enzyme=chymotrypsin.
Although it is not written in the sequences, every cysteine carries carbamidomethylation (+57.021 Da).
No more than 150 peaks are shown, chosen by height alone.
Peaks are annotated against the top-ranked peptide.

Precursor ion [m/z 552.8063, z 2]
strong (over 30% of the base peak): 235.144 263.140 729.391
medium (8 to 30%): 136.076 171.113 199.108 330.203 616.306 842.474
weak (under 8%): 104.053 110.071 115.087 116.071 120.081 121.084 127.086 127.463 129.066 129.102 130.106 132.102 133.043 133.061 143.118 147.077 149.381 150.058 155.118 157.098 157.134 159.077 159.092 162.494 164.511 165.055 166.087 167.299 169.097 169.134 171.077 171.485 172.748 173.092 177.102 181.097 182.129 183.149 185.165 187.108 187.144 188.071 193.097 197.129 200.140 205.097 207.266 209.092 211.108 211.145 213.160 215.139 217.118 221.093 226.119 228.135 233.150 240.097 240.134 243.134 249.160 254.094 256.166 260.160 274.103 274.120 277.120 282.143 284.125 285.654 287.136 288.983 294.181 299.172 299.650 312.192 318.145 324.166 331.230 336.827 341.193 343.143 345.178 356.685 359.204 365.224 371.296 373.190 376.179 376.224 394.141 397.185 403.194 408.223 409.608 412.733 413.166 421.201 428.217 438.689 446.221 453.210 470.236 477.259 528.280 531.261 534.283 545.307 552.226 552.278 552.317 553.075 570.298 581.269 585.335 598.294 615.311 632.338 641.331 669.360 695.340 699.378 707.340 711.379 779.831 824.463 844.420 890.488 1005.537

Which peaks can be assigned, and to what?
132.102 y1, 136.076 imm Y, 183.149 int(IP-28), 211.145 int(IP), 235.144 a2, 243.134 y2-17, 260.160 y2, 263.140 b2, 341.193 int(PSR), 356.685 y6-17^2+, 376.224 b3, 412.733 y7-18^2+, 470.236 int(PSRE), 528.280 y4-17, 545.307 y4, 598.294 int(PSREQ), 615.311 y5-17, 632.338 y5, 699.378 b6-17, 711.379 y6-18, 729.391 y6, 824.463 y7-18, 842.474 y7, 1005.537 y8

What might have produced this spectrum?
VYIPSREQL
Probability correct: 0.99